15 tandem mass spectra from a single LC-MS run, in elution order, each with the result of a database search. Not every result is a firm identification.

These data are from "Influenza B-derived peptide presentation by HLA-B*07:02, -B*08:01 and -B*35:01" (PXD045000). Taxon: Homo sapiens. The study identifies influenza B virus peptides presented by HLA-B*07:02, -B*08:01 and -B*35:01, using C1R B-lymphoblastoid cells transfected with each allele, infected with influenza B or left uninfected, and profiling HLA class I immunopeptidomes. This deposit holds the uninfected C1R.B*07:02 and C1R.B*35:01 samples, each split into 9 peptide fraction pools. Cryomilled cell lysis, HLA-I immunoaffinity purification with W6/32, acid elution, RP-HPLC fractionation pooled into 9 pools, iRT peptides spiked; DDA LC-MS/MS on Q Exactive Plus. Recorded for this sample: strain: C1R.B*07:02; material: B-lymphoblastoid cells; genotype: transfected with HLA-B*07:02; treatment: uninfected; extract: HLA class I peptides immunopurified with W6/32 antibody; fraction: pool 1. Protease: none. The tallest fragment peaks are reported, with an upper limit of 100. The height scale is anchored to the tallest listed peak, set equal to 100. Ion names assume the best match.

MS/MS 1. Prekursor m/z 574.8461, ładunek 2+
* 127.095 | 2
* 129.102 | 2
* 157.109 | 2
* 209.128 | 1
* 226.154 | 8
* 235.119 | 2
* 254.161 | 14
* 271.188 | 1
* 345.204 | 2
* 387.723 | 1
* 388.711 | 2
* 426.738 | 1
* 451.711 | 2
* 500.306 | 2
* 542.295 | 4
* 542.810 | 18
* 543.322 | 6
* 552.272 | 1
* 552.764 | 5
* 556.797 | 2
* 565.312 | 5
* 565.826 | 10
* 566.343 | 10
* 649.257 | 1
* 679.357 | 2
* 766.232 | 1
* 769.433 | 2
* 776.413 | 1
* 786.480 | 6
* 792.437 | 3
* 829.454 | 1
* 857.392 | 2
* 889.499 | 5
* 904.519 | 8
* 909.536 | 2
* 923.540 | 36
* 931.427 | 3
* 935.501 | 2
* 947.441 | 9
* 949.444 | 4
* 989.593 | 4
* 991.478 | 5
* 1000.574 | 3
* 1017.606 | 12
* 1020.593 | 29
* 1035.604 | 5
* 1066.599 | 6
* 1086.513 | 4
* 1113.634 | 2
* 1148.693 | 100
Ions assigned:
ion	m/z
precursor	1148.693
y7	923.540
y8	1020.593
b2	226.154
y6	786.480
b8-NH3	1000.574
b3-H2O	345.204
b6++	388.711
b6	776.413
b2-NH3	209.128
Possible peptides: {"KPHQREKIL": 0.98}
Molecular formula: C51H89N17O13
Intensity explained: 52%
Cleavages seen: 4 of 8
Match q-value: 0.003

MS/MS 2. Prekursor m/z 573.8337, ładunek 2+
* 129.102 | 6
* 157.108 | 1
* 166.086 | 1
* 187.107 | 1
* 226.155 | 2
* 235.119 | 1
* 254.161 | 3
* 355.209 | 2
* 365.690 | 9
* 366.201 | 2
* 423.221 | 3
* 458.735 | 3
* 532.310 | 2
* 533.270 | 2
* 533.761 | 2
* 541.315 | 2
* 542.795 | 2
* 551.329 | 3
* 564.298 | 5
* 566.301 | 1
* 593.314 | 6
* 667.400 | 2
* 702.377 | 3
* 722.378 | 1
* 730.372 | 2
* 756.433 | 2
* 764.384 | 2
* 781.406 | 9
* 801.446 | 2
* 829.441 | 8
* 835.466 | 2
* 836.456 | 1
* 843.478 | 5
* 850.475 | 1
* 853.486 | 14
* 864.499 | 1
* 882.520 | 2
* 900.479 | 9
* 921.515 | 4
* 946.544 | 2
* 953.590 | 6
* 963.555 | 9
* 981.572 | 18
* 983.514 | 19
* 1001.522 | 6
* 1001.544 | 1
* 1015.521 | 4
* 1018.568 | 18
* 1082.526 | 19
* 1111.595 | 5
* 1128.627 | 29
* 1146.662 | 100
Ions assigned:
ion	m/z
precursor	1146.662
y9	1018.568
b9	981.572
a9	953.590
y8	921.515
b8	882.520
b2	226.155
y6	722.378
b8-H2O	864.499
y7	850.475
y1	166.086
y9-NH3	1001.544
Possible peptides: {"KPAKNKQSVF": 0.98}
Molecular formula: C52H87N15O14
Intensity explained: 43%
Cleavages seen: 6 of 9
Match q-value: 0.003

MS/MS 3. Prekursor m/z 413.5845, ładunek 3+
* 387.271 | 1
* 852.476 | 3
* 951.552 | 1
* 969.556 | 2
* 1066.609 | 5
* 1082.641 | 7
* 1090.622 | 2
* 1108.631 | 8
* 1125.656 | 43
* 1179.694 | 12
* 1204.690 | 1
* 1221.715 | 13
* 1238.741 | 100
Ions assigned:
ion	m/z
precursor	1238.741
y9	1082.641
b7	852.476
b9-NH3	1090.622
y3	387.271
b8	951.552
Possible peptides: {"RPKARNEVRL": 0.85}
Molecular formula: C52H95N21O14
Intensity explained: 57%
Cleavages seen: 3 of 9
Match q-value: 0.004

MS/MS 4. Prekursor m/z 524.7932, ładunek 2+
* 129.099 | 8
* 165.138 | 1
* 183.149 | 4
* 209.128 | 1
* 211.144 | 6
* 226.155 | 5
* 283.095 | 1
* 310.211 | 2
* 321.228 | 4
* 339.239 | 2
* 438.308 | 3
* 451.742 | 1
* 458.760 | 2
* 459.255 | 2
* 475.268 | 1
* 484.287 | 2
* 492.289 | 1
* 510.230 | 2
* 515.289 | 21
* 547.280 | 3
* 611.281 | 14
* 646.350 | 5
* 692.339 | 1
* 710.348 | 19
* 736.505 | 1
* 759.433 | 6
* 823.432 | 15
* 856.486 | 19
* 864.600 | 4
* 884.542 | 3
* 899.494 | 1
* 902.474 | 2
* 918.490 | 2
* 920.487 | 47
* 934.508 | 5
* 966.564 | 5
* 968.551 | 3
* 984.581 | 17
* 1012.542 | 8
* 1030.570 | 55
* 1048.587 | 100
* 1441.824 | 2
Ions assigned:
ion	m/z
y8	920.487
y8-CH4SO	856.486
y6	710.348
y7	823.432
y5	611.281
y7-CH4SO	759.433
b4-NH3++	211.144
y6-CH4SO	646.350
b2	226.155
b3-H2O	321.228
b4	438.308
y5-CH4SO	547.280
b3	339.239
int. PLV	310.211
y8-H2O	902.474
y4	510.230
y8-H2O++	451.742
y6-H2O	692.339
b2-NH3	209.128
Possible peptides: {"KPLVTTRSM[Oxidation]": 0.99}
Molecular formula: C44H81N13O14S
Intensity explained: 39%
Cleavages seen: 5 of 8
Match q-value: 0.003

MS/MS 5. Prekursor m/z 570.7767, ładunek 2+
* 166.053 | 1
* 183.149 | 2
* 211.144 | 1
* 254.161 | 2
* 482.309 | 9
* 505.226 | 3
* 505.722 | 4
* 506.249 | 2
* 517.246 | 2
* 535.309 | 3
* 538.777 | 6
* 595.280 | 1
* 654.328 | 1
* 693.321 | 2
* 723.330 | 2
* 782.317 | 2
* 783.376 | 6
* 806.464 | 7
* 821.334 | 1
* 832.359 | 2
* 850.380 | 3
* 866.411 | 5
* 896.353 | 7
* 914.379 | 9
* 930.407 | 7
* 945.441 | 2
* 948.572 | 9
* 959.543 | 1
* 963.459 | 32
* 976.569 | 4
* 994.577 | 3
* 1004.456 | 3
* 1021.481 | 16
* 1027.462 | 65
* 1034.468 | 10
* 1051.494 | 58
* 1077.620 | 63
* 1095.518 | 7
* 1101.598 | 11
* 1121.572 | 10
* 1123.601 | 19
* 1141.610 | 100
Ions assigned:
ion	m/z
y8	1027.462
y8-CH4SO	963.459
y7	930.407
y6	783.376
precursor-CH4SO++	538.777
y7-CH4SO	866.411
y8-NH3++	505.722
b8++	505.226
a2	183.149
y5	654.328
b2	211.144
Possible peptides: {"IPM[Oxidation]EDRHNI": 0.95}
Molecular formula: C47H77N15O16S
Intensity explained: 26%
Cleavages seen: 5 of 8
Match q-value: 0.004

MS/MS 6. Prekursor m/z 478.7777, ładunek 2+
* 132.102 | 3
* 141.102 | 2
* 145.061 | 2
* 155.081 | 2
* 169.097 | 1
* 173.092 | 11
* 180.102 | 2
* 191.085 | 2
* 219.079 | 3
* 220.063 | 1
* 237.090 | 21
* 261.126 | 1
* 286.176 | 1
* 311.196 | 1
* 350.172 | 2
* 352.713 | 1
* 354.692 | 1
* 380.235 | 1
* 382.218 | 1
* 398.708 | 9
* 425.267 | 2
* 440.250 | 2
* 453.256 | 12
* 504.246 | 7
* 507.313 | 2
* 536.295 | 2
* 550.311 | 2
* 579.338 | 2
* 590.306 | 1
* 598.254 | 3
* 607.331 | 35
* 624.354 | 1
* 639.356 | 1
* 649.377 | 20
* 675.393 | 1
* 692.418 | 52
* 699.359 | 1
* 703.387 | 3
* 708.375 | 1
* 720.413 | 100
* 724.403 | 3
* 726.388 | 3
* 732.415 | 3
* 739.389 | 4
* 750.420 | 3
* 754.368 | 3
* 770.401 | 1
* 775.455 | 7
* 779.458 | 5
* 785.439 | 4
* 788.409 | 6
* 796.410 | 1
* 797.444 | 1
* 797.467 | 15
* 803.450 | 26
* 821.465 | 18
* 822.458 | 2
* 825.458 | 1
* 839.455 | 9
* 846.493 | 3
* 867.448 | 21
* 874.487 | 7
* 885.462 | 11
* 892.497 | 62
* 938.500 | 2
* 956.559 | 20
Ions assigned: none
Possible peptides: unassigned

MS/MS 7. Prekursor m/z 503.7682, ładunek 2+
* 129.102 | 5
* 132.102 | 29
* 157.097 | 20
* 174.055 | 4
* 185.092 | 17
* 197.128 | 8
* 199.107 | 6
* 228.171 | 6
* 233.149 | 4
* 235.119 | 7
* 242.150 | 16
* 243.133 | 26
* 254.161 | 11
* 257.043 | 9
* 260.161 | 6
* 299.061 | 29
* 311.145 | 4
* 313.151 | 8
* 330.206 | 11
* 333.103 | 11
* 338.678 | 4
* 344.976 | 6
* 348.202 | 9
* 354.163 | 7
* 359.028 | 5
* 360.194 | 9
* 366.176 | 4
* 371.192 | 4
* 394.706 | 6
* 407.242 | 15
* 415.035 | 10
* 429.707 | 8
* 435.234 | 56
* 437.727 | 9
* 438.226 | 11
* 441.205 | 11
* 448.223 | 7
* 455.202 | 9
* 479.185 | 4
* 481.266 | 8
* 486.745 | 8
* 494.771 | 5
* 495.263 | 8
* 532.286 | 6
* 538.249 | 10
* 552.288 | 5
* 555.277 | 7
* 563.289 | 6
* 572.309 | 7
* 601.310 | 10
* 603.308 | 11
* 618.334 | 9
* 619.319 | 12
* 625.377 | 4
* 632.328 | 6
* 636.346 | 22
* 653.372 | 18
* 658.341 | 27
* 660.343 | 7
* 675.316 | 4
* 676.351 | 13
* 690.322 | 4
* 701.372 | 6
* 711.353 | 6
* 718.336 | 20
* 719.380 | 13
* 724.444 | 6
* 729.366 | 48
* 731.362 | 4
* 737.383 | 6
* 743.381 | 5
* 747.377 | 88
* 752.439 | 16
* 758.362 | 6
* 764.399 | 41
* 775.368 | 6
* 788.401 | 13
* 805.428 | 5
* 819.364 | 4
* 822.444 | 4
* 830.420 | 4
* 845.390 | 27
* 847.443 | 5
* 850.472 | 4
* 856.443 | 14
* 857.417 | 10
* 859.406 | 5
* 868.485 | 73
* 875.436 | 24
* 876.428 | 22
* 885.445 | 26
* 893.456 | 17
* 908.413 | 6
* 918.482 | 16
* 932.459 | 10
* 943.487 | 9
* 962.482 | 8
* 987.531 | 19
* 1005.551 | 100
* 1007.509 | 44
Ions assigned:
ion	m/z
b7	747.377
b4	435.234
b7-H2O	729.366
y1	132.102
y2-NH3	243.133
b8	875.436
a2	157.097
b2	185.092
y2-H2O	242.150
a4	407.242
a7	719.380
b6	619.319
b8++	438.226
b8-H2O	857.417
b6-H2O	601.310
int. PLH	348.202
int. PSQ	313.151
b8-NH3++	429.707
y5-NH3	555.277
y5	572.309
int. PLHPSQ	660.343
b5	532.286
y2	260.161
a8	847.443
y7	822.444
y3-NH3	371.192
Possible peptides: {"SPLHPSQQL": 0.95}
Molecular formula: C44H71N13O14
Intensity explained: 34%
Cleavages seen: 6 of 8
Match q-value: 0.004

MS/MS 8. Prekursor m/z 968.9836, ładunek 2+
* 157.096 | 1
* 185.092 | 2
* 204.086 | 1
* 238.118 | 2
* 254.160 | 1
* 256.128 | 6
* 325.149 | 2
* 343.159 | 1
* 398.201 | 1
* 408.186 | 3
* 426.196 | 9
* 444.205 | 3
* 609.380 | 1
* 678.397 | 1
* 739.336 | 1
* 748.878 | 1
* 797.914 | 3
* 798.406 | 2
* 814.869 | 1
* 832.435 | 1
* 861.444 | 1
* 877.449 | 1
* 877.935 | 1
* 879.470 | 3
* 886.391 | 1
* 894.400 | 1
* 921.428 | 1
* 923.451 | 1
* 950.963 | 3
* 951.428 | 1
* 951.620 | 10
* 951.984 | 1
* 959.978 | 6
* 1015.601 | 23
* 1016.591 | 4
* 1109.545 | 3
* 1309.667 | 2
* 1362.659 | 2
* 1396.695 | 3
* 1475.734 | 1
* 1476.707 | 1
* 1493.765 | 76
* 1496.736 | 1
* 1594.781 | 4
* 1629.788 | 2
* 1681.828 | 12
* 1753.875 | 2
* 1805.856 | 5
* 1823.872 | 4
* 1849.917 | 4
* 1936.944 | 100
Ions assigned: none
Possible peptides: unidentified

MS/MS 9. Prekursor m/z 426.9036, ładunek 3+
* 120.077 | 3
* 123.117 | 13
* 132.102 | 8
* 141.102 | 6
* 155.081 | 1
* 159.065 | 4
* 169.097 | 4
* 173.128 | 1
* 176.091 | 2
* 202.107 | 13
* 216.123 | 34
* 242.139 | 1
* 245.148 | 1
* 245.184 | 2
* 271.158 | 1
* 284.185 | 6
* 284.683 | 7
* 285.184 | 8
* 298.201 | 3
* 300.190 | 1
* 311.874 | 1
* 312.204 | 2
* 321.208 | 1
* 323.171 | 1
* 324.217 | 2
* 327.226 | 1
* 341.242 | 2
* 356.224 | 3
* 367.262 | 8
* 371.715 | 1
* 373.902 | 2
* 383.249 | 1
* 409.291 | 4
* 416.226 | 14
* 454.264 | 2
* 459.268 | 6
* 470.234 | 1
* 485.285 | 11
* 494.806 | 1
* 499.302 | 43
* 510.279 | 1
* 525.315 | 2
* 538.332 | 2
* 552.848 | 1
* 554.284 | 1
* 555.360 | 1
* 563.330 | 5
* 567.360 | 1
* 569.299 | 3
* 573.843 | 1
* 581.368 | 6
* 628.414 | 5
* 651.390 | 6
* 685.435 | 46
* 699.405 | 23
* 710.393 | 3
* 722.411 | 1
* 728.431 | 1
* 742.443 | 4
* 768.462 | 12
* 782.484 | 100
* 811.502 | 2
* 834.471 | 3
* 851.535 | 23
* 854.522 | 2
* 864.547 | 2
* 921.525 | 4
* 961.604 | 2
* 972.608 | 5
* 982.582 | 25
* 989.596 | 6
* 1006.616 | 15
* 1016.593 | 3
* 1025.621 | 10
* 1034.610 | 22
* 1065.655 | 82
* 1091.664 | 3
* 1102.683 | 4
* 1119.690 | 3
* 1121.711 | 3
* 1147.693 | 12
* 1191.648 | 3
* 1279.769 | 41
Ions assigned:
ion	m/z
y5	563.330
y6	710.393
immonium F	120.077
y10	1191.648
b5	569.299
b4	470.234
b8++	510.279
Possible peptides: {"SPREVFFRVAA": 0.45}

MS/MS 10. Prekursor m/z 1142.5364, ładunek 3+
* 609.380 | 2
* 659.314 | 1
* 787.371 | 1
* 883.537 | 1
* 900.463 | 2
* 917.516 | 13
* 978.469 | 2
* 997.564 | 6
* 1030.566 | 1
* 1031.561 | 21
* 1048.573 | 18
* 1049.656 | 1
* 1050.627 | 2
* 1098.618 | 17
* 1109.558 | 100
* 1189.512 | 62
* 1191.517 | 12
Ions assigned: none
Possible peptides: not identified

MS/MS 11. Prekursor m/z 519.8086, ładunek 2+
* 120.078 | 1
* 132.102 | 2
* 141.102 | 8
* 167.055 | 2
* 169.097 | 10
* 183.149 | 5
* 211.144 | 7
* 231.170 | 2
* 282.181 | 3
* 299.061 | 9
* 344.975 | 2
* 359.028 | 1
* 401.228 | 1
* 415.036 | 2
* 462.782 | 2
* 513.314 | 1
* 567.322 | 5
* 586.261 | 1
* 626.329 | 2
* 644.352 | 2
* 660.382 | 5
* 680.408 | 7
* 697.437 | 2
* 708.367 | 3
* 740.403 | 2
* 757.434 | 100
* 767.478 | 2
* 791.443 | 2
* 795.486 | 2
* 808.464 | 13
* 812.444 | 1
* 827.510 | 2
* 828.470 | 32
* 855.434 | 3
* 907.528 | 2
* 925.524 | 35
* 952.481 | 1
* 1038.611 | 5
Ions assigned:
ion	m/z
y6	757.434
y8	925.524
y7	828.470
int. PA	169.097
int. PA-CO	141.102
b2	211.144
a2	183.149
y5	660.382
precursor	1038.611
b3	282.181
y1	132.102
y6-NH3	740.403
immonium F	120.078
y4	513.314
int. PFR	401.228
Possible peptides: {"IPAPFRPQI": 0.98}
Molecular formula: C50H79N13O11
Intensity explained: 76%
Cleavages seen: 6 of 8
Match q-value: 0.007

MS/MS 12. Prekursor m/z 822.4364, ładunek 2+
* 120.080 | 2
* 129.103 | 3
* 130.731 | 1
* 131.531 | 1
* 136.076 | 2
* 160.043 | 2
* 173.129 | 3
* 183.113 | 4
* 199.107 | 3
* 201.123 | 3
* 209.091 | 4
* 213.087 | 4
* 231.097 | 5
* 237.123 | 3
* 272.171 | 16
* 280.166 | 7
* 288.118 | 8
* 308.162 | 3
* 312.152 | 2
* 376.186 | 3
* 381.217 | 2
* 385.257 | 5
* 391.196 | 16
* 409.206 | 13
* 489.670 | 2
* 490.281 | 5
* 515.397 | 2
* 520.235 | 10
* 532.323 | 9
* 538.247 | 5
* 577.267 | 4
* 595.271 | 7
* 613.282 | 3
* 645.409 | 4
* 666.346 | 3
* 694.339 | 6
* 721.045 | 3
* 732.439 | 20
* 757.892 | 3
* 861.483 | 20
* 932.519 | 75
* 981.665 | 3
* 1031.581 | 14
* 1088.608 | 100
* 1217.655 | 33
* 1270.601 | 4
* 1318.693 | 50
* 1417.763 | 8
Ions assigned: none
Possible peptides: unassigned

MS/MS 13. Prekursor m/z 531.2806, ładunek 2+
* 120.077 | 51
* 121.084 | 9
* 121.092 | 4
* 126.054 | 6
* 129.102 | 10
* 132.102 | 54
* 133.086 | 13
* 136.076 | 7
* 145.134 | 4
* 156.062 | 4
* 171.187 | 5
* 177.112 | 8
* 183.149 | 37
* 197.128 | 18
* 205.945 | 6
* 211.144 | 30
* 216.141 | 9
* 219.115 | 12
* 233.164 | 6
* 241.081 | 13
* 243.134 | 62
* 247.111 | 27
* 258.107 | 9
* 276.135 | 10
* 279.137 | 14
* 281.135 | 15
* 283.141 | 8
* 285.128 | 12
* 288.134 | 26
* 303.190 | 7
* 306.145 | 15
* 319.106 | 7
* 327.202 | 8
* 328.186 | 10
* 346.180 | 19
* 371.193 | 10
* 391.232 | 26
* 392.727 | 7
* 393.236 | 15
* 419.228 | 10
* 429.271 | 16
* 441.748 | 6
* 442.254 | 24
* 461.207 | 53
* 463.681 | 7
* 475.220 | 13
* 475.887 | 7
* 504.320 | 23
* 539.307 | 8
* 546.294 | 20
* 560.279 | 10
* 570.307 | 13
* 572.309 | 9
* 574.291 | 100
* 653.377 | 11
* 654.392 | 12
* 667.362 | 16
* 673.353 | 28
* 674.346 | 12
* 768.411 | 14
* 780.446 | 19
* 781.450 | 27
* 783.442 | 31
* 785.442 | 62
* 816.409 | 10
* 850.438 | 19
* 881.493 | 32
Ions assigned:
ion	m/z
b5	574.291
y2-H2O	243.134
y1	132.102
b4	461.207
b6	673.353
b2	247.111
a5	546.294
b3	346.180
a2	219.115
y3-H2O	371.193
int. VDI	328.186
Possible peptides: {"M[Oxidation]VVDIVQEL": 0.95}
Molecular formula: C46H80N10O16S
Intensity explained: 32%
Cleavages seen: 6 of 8
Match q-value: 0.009

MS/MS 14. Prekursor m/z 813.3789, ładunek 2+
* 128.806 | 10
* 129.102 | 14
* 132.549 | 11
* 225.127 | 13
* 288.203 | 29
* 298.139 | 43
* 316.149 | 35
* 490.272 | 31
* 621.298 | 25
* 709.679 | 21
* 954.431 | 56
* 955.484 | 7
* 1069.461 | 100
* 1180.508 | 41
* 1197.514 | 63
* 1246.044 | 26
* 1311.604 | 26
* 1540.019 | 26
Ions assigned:
ion	m/z
y9	1069.461
y10	1197.514
y8	954.431
b3-H2O	298.139
b3	316.149
y2	288.203
y5	621.298
Possible peptides: {"DSLLQDGEFSMDLR": 0.90}
Molecular formula: C68H108N18O26S
Intensity explained: 61%
Cleavages seen: 6 of 13
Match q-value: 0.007

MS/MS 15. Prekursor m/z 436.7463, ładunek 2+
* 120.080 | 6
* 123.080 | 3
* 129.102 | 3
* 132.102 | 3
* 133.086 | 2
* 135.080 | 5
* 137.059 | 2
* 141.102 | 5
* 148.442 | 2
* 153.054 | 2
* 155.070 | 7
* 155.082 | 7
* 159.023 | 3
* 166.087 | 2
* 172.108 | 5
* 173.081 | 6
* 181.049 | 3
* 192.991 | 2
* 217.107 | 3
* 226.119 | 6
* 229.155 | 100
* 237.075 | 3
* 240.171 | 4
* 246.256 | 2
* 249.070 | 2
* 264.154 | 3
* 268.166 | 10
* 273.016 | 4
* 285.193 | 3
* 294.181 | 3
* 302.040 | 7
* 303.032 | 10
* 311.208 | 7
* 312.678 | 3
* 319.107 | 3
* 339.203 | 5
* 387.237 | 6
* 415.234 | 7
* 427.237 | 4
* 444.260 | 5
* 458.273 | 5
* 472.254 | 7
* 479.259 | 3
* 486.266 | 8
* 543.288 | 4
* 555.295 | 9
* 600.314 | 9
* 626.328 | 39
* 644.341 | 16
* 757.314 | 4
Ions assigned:
ion	m/z
y2	229.155
b7-H2O	626.328
b7	644.341
int. PGL	268.166
b5	486.266
a4	311.208
int. PG	155.082
int. PGLF	415.234
int. PGLFG	472.254
b3	226.119
immonium F	120.080
a2	141.102
b4	339.203
a5	458.273
b6	543.288
y1	132.102
Possible peptides: {"APGLFGTPL": 0.90}
Molecular formula: C42H65N9O11
Intensity explained: 63%
Cleavages seen: 6 of 8
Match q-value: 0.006